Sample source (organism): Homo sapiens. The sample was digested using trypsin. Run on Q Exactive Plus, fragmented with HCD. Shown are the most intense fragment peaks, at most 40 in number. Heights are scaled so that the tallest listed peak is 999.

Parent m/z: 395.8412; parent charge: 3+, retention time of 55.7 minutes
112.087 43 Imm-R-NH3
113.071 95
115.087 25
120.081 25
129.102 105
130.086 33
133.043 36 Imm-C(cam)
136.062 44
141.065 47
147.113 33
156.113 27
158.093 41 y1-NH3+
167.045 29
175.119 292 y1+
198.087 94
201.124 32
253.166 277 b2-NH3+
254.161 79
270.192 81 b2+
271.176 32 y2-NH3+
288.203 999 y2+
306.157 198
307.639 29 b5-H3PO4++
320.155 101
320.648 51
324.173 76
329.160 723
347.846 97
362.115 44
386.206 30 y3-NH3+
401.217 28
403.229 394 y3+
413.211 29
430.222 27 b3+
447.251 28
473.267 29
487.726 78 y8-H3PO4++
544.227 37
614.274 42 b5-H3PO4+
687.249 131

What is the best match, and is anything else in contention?
LRC[Carbamidomethyl]DS[Phospho]ADLR, 99%